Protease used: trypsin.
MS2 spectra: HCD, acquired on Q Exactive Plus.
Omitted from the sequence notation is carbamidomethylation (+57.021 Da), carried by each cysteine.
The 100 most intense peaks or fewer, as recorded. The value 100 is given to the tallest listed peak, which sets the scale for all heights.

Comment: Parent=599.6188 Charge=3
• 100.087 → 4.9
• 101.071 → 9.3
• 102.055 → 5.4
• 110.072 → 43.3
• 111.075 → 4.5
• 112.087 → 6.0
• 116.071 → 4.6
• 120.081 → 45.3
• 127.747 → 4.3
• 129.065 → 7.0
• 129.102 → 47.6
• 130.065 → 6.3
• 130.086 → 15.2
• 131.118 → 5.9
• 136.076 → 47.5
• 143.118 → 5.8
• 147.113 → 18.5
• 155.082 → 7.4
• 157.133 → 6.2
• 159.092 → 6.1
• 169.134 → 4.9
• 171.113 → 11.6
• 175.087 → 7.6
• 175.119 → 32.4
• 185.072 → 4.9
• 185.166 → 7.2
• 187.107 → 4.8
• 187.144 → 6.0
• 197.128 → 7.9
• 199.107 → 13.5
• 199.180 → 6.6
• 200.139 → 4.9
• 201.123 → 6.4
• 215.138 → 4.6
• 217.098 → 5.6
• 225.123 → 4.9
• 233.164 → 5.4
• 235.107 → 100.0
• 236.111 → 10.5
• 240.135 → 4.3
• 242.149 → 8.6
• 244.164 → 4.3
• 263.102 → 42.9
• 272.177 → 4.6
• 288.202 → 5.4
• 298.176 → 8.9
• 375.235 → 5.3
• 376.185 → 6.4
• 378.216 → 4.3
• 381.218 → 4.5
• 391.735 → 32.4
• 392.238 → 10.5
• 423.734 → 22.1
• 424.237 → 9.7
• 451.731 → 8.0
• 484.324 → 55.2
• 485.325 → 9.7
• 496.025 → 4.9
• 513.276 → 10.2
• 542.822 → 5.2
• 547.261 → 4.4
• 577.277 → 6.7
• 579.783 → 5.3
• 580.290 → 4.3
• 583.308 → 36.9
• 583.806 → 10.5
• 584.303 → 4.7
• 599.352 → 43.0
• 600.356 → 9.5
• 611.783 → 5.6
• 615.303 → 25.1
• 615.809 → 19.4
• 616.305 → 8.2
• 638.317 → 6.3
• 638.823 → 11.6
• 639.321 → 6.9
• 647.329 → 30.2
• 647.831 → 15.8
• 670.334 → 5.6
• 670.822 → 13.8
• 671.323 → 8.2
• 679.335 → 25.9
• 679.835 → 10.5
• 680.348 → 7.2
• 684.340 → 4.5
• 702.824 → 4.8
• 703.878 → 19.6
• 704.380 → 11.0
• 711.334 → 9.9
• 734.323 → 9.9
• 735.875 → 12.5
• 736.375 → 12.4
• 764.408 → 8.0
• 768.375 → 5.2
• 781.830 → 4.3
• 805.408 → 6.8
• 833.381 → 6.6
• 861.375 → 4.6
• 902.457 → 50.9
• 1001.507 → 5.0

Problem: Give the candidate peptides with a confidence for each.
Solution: DFLQAM(ox)NDIRPSAM(ox)R (confidence 99%)

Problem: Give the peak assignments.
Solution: Imm-Q (101.071), Imm-R-17 (112.087), Imm-F (120.081), y(1) (175.119), a(2) (235.107), a(2) isotope (236.111), b(2) (263.102), b(3) (376.185), y(7)-64^2 (391.735), y(7)-64^2 isotope (392.238), y(7)^2 (423.734), y(7)^2 isotope (424.237), y(5)-64 (513.276), y(5) (577.277), y(10)-64^2 (579.783), y(10)-64^2 isotope (580.290), y(10)^2 (611.783), y(12)-64^2 (679.335), y(12)-64^2 isotope (679.835), b(12)^2 (702.824), y(12)^2 (711.334)

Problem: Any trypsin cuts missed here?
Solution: Missed sites: 0.